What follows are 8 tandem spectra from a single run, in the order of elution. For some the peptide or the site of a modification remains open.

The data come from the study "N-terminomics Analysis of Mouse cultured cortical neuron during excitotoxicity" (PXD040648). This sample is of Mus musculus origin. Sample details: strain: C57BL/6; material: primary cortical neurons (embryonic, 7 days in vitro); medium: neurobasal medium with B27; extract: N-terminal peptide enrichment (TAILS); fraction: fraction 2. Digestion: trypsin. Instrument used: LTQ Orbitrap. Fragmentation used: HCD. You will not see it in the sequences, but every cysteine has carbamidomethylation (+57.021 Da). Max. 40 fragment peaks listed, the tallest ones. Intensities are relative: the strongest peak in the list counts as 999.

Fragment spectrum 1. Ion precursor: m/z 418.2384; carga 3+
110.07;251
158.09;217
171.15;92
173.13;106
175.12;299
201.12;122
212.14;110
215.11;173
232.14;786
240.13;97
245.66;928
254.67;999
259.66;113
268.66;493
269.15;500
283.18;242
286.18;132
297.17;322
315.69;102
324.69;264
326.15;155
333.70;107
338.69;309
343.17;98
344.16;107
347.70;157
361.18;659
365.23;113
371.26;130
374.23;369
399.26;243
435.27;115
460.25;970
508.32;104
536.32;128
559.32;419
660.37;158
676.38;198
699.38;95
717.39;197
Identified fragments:
| m/z | ion |
|---|---|
| 175.12 | y1 |
| 232.14 | y2 |
| 361.18 | y3 |
| 460.25 | y4 |
| 559.32 | y5 |
| 660.37 | y6 |
| 717.39 | y7 |
| 286.18 | b2 |
| 399.26 | b3 |
| 536.32 | b4 |
| 268.66 | b4^2 |
| 297.17 | b5^2 |
| 347.70 | b6^2 |
| 158.09 | y1-NH3 |
| 215.11 | y2-NH3 |
| 343.17 | y3-H2O |
| 344.16 | y3-NH3 |
| 699.38 | y7-H2O |
| 269.15 | b2-NH3 |
| 259.66 | b4-H2O^2 |
| 676.38 | b6-H2O |
| 338.69 | b6-H2O^2 |
| 371.26 | a3 |
| 508.32 | a4 |
| 173.13 | int(TV-CO) |
| 201.12 | int(TV) |
| 110.07 | imm(H) |
Candidate: EK[Dimethyl]LHGTVVEGR (confidence 85%)
Theoretical neutral mass: 1251.6935 Da
Order not shown by the fragments: E1-K2

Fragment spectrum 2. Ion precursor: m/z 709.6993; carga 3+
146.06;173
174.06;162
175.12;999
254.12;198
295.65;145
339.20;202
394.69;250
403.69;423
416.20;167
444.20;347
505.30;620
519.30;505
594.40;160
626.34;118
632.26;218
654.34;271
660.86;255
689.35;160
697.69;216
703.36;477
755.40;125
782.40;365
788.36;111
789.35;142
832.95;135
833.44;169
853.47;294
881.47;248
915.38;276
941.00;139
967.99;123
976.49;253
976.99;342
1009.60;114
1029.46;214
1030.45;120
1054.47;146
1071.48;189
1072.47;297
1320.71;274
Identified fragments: no assignments
Candidate: no peptide assigned

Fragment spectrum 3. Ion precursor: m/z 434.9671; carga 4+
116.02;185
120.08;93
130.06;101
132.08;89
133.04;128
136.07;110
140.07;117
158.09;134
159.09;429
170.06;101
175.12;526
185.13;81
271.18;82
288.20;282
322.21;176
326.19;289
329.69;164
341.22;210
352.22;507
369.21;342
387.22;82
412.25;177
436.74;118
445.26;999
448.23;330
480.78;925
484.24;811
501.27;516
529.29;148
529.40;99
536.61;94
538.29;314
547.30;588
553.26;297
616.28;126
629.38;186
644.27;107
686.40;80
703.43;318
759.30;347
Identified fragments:
| m/z | ion |
|---|---|
| 175.12 | y1 |
| 288.20 | y2 |
| 448.23 | y3 |
| 547.30 | y4 |
| 703.43 | y5 |
| 352.22 | y5^2 |
| 445.26 | y6^2 |
| 480.78 | y7^2 |
| 538.29 | y8^2 |
| 536.61 | y12^3 |
| 387.22 | b3 |
| 158.09 | y1-NH3 |
| 271.18 | y2-NH3 |
| 686.40 | y5-NH3 |
| 436.74 | y6-NH3^2 |
| 529.29 | y8-H2O^2 |
| 369.21 | b3-H2O |
| 484.24 | b4-H2O |
| 644.27 | b5-H2O |
| 759.30 | b6-H2O |
| 133.04 | imm(C(cam)) |
| 159.09 | imm(W) |
Candidate: ETK[Dimethyl]DCDAWK[Dimethyl]VCLR (confidence 85%)
Theoretical neutral mass: 1735.8386 Da
Source protein: Ornithine aminotransferase, mitochondrial (Oat, P29758)
Order not shown by the fragments: T2-K3, D4-C5

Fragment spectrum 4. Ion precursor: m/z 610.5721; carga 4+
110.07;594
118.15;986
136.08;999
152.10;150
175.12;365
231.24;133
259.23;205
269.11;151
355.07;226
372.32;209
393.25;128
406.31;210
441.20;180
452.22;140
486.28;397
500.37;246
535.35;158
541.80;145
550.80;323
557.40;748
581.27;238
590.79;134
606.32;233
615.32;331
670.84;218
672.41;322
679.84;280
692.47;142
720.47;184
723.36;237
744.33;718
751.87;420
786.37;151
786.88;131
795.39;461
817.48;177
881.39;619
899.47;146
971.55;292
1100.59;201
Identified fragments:
| m/z | ion |
|---|---|
| 971.55 | y8 |
| 486.28 | y8^2 |
| 1100.59 | y9 |
| 550.80 | y9^2 |
| 615.32 | y10^2 |
| 786.88 | y13^2 |
| 541.80 | b9^2 |
| 670.84 | y11-NH3^2 |
| 606.32 | precursor-NH3^4 |
| 110.07 | imm(H) |
Candidate: LLDQLRQQSQEESLK[Dimethyl]AHMEK (confidence 25%); else LLDQLRQQSQEESLKAHMEK[Dimethyl] (confidence 10%)

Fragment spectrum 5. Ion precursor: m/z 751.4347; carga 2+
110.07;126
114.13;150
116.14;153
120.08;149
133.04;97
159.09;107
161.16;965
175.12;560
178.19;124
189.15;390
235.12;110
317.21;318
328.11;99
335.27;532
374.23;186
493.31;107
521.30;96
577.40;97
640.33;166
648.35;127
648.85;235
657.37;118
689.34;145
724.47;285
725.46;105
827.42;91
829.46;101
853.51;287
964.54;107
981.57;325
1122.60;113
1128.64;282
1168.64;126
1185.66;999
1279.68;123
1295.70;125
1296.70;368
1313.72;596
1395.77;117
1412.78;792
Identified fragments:
| m/z | ion |
|---|---|
| 175.12 | y1 |
| 335.27 | y2 |
| 577.40 | y4 |
| 724.47 | y5 |
| 853.51 | y6 |
| 981.57 | y7 |
| 1128.64 | y8 |
| 1185.66 | y9 |
| 1313.72 | y10 |
| 1412.78 | y11 |
| 189.15 | b2 |
| 317.21 | b3 |
| 374.23 | b4 |
| 521.30 | b5 |
| 964.54 | y7-NH3 |
| 1168.64 | y9-NH3 |
| 1295.70 | y10-H2O |
| 1296.70 | y10-NH3 |
| 648.35 | y10-H2O^2 |
| 648.85 | y10-NH3^2 |
| 1395.77 | y11-NH3 |
| 161.16 | a2 |
| 493.31 | a5 |
| 120.08 | imm(F) |
Candidate: [Dimethyl:2H(4)]-GVQGFQEFLEK[Dimethyl:2H(4)]R (confidence 90%)
Theoretical neutral mass: 1500.8540 Da
Source protein: Constitutive coactivator of PPAR-gamma-like protein 2 (Fam120c, Q8C3F2)
Order not shown by the fragments: L9-E10

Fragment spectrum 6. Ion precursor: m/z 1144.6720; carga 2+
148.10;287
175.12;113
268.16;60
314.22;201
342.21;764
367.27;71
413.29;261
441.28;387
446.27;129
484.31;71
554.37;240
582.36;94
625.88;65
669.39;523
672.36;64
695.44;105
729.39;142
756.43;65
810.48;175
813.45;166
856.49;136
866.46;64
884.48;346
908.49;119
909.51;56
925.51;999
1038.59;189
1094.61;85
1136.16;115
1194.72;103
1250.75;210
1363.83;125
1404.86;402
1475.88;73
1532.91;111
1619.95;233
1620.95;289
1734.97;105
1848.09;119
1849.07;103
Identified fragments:
| m/z | ion |
|---|---|
| 175.12 | y1 |
| 446.27 | y4 |
| 672.36 | y6 |
| 729.39 | y7 |
| 925.51 | y9 |
| 1038.59 | y10 |
| 1194.72 | y11 |
| 1404.86 | y13 |
| 1475.88 | y14 |
| 1532.91 | y15 |
| 1619.95 | y16 |
| 810.48 | y16^2 |
| 1734.97 | y17 |
| 1848.09 | y18 |
| 342.21 | b3 |
| 441.28 | b4 |
| 554.37 | b5 |
| 669.39 | b6 |
| 756.43 | b7 |
| 813.45 | b8 |
| 884.48 | b9 |
| 1094.61 | b11 |
| 1250.75 | b12 |
| 625.88 | b12^2 |
| 1363.83 | b13 |
| 908.49 | y9-NH3 |
| 866.46 | b9-H2O |
| 314.22 | a3 |
| 413.29 | a4 |
| 856.49 | a9 |
| 1136.16 | precursor-NH3^2 |
| 367.27 | int(PIK[Dimethyl]) |
| 484.31 | int(K[Dimethyl]VLD) |
| 1620.95 | y16+i |
Candidate: GQK[Dimethyl]VLDSGAPIK[Dimethyl]IPVGPETLGR (confidence 85%)
Theoretical neutral mass: 2287.3264 Da
Source protein: ATP synthase F(1) complex catalytic subunit beta, mitochondrial (Atp5f1b, P56480)
Order not shown by the fragments: G1-K3, P10-I11, P14-V15, P17-E18, T19-G21

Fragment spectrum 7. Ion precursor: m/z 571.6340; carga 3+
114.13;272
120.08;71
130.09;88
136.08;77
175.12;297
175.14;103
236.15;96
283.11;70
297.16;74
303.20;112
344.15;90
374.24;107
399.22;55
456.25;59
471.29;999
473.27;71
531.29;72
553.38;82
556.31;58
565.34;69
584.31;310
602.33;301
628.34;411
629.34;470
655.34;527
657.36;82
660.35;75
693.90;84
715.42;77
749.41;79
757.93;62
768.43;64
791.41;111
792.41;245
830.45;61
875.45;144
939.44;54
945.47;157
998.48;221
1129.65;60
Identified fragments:
| m/z | ion |
|---|---|
| 175.14 | y1 |
| 303.20 | y2 |
| 374.24 | y3 |
| 471.29 | y4 |
| 236.15 | y4^2 |
| 602.33 | y5 |
| 715.42 | y6 |
| 830.45 | y7 |
| 945.47 | y8 |
| 399.22 | b3 |
| 456.25 | b4 |
| 584.31 | b5 |
| 655.34 | b6 |
| 768.43 | b7 |
| 998.48 | b9 |
| 114.13 | a1 |
| 556.31 | a5 |
| 297.16 | int(PAQ) |
| 344.15 | int(IDD) |
Candidate: [Dimethyl]-LEQGQAIDDLMPAQK[Dimethyl] (confidence 90%)
Theoretical neutral mass: 1711.8815 Da
Source protein: Creatine kinase B-type (Ckb, Q04447)
Order not shown by the fragments: L1-Q3

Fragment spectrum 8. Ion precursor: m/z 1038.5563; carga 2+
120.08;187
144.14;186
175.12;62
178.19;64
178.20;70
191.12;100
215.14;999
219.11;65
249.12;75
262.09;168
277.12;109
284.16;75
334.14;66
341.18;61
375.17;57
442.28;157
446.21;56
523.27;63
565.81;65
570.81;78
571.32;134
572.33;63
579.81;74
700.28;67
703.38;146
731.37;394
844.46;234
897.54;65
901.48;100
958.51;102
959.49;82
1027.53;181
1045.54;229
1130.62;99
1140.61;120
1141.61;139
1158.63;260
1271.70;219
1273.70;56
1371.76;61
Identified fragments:
| m/z | ion |
|---|---|
| 215.14 | y2 |
| 262.09 | b2 |
| 375.17 | b3 |
| 446.21 | b4 |
| 731.37 | b6 |
| 844.46 | b7 |
| 901.48 | b8 |
| 958.51 | b9 |
| 1045.54 | b10 |
| 523.27 | b10^2 |
| 1158.63 | b11 |
| 579.81 | b11^2 |
| 1271.70 | b12 |
| 284.16 | y3-H2O |
| 341.18 | y4-H2O |
| 1027.53 | b10-H2O |
| 1140.61 | b11-H2O |
| 570.81 | b11-H2O^2 |
| 703.38 | a6 |
| 1130.62 | a11 |
| 191.12 | int(AF-CO) |
| 219.11 | int(AF) |
| 249.12 | int(FE-CO) |
| 277.12 | int(FE) |
| 334.14 | int(FEG) |
| 120.08 | imm(F) |
| 1141.61 | b11-H2O+i |
Candidate: TCIAEK[Dimethyl]LGGSLIVAFEGSPV (confidence 85%)
Theoretical neutral mass: 2075.0973 Da
Source protein: Destrin (Dstn, Q9R0P5)
Order not shown by the fragments: T1-C2, E5-K6, V13-S18, P19-V20